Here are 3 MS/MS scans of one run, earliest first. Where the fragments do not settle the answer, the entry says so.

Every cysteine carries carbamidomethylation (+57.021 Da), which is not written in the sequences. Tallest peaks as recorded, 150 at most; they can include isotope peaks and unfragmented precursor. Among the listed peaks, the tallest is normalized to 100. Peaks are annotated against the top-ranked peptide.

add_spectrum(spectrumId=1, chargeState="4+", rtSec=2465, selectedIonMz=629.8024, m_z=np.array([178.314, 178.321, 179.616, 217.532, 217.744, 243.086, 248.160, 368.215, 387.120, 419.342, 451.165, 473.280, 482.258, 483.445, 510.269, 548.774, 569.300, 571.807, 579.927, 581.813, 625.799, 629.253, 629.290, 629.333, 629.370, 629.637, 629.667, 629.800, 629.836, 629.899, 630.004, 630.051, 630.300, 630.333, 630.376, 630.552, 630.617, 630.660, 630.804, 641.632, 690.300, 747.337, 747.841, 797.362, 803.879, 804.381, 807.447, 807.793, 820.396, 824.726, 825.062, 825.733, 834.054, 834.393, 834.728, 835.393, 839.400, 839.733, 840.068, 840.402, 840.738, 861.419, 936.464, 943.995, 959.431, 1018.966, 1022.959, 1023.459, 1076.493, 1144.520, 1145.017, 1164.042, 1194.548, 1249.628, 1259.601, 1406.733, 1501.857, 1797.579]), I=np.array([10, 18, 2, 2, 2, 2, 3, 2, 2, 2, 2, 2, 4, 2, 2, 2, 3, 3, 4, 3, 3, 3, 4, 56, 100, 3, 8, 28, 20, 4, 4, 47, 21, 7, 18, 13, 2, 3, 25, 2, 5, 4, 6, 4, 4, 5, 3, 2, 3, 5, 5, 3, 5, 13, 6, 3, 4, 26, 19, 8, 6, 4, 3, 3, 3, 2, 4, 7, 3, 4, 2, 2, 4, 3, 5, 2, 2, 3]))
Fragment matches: y2 +TK at 248.160 | y9++ at 569.300 | z4 at 473.280 | b13++ at 690.300 | c3 +RGH at 368.215 | c4 +N at 482.258 | c7 +EAD at 797.362 | c9 +EP at 1023.459 | c14++ at 747.337 | c15++ +L at 803.879 | c18++ +M[+15.9949]YQ at 1022.959 | prec++++ at 629.800 | prec+++ at 839.400 | c14++ M+1 at 747.841 | c15++ M+1 at 804.381
Proposed sequence: RGHNEADEPSGTQPLM[+15.9949]YQQITK (prob. 45%); or RGHNEADEPSGTQPIM[+15.9949]YQQITK (prob. 45%)
The I/L forms fit the peaks equally well.

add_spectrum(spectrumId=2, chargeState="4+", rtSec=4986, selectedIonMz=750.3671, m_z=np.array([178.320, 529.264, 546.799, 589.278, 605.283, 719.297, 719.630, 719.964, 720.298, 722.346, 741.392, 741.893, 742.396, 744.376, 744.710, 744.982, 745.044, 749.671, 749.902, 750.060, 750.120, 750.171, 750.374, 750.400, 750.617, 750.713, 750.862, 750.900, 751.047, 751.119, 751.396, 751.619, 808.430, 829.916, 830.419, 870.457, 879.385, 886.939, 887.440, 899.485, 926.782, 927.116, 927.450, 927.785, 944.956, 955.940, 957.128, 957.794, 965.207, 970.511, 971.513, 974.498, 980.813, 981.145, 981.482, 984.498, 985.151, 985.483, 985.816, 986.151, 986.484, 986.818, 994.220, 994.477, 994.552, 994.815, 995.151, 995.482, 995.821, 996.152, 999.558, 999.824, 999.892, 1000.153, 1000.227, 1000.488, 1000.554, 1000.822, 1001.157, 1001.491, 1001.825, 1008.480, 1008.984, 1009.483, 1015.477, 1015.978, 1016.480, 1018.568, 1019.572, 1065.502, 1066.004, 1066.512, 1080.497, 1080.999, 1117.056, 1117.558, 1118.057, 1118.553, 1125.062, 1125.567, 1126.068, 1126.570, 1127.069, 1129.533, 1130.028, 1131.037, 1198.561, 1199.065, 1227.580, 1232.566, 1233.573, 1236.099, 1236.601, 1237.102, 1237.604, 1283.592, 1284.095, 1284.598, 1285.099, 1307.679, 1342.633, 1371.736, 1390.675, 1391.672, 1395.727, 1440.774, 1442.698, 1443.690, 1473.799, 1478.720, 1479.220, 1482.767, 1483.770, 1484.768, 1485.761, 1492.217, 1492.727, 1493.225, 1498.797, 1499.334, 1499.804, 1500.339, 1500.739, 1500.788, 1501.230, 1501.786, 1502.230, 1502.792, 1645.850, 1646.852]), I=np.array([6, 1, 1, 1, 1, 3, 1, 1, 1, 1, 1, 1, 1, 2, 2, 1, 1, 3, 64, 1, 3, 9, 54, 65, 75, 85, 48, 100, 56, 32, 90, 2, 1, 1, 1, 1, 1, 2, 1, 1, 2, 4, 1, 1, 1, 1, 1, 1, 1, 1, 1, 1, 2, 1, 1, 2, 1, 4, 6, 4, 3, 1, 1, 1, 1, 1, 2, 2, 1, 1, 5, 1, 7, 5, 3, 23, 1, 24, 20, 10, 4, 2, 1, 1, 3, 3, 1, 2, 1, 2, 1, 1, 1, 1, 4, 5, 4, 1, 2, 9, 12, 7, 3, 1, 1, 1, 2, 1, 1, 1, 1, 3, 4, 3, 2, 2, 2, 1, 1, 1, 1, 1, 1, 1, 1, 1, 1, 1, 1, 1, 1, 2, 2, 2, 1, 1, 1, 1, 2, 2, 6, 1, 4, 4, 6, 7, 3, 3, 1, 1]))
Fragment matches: z4 at 529.264 | z7 +LID at 870.457 | z17++ at 1015.477 | z19++ +VE at 1129.533 | z22++ +NGH at 1283.592 | z24+++ +IV at 926.782 | c7 at 742.396 | c9 +VE at 970.511 | c12 +TVH at 1307.679 | c15++ +SYT at 829.916 | c16++ +N at 886.939 | c18++ +DQ at 1008.480 | c19++ +N at 1065.502 | c22++ +LID at 1236.099 | c25+++ +NFH at 957.128 | z11+H at 1342.633 | z12+H at 1443.690 | c7-H at 741.392 | prec+++ at 1000.153 | c15++ M+1 at 830.419 | c16++ M+1 at 887.440 | z24+++ M+1 at 927.116 | z24+++ M+2 at 927.450 | z24+++ M+3 at 927.785 | c9 M+1 at 971.513 | c18++ M+1 at 1008.984 | c18++ M+2 at 1009.483 | z17++ M+1 at 1015.978 | z17++ M+2 at 1016.480 | c19++ M+1 at 1066.004 | c19++ M+2 at 1066.512 | z19++ M+1 at 1130.028 | c22++ M+1 at 1236.601 | c22++ M+2 at 1237.102 | c22++ M+3 at 1237.604 | z22++ M+1 at 1284.095 | z22++ M+2 at 1284.598 | z22++ M+3 at 1285.099
Proposed sequence: FGIVNGHVETVHSYTNDQNLIDNFHK (prob. 99%)
Modified residues: none
Chemical formula: C133H196N38O42
Intensity explained: 6%
Bonds covered: 11 of 25
Order not fixed by the main ion series: F1-G2, I3-V4, N5-H7, V8-E9, T10-H12, S13-T15, D17-Q18, L20-D22, N23-H25

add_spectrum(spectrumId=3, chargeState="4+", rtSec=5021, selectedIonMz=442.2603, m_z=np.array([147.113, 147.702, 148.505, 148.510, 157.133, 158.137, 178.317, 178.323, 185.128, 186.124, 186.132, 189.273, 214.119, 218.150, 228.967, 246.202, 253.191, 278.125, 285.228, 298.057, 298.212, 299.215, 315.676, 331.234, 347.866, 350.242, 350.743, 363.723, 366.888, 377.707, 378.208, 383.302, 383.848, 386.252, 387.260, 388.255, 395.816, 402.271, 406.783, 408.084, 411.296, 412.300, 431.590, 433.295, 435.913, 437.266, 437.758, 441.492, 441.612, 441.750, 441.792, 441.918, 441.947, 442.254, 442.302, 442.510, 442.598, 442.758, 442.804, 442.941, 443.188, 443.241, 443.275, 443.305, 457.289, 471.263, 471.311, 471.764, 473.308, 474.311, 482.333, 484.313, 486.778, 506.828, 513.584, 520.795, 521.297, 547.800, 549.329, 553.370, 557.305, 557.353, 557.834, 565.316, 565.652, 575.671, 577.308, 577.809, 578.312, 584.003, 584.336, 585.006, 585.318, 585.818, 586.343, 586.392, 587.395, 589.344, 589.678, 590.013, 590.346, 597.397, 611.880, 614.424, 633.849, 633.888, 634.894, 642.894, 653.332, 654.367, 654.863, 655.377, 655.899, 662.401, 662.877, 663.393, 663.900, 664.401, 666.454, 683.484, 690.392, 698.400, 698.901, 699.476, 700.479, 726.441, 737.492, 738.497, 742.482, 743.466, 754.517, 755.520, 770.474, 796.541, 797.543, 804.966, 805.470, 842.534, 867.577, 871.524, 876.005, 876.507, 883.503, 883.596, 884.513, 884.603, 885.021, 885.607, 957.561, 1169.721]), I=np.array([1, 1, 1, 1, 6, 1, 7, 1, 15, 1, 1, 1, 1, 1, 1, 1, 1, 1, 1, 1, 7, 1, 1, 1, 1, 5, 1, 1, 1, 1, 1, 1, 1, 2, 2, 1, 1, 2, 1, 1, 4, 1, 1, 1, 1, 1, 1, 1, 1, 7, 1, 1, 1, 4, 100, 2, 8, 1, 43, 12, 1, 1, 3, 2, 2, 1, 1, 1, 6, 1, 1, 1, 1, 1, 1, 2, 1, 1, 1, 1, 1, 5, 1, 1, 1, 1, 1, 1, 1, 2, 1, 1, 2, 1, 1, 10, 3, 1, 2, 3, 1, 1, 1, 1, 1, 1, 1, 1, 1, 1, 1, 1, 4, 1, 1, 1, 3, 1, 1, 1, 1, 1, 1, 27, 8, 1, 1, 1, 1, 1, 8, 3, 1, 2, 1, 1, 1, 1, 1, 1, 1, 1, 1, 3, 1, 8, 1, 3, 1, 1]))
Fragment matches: y5 at 557.305 | y8++ +DRI at 471.263 | y9++ +V at 520.795 | y12++ +LIE at 698.400 | z6 at 654.367 | z11++ at 633.849 | z12++ +L at 690.392 | b4 at 484.313 | b5 +I at 597.397 | b6 +E at 726.441 | b6++ at 363.723 | c3 +KLE at 388.255 | c5 +LI at 614.424 | c6 +E at 743.466 | c7 +V at 842.534 | c8 +D at 957.561 | c11++ +RIP at 662.401 | c14++ +GVE at 804.966 | z6+H at 655.377 | prec-H2O++++ at 437.758 | prec+++ at 589.344 | y8++ M+1 at 471.764 | y9++ M+1 at 521.297 | y12++ M+1 at 698.901 | c14++ M+1 at 805.470
Proposed sequence: KLELIEVDRIPGVER (prob. 90%)
Modified residues: none
Chemical formula: C78H136N22O24
Intensity explained: 5%
Bonds covered: 10 of 14
Order not fixed by the main ion series: K1-E3, G12-E14
Probable second peptide in the scan: ALLLAALAK (2+), giving y1 at 147.113 | b2 at 185.128 | y2 at 218.150 | b3 at 298.212 | y3 at 331.234 | y4 at 402.271 | b4 at 411.296 | y5 at 473.308 | b5 at 482.333 | b6 at 553.370 | y6 at 586.392 | b7 at 666.454 | y7 at 699.476 | b8 at 737.492

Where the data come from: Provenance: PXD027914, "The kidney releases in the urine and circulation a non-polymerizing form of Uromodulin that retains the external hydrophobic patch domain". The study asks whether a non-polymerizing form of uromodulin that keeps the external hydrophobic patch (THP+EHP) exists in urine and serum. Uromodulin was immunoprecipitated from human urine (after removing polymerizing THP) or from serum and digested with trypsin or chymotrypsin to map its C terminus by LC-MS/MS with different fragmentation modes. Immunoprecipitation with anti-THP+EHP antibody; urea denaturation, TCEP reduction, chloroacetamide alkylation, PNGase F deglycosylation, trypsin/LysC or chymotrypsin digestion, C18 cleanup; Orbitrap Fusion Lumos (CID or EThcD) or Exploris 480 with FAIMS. Recorded for this sample: organism: Homo sapiens; method: Orbitrap Fusion Lumos, trypsin digest, EThcD. Protease: trypsin. The spectra were recorded with EThcD fragmentation.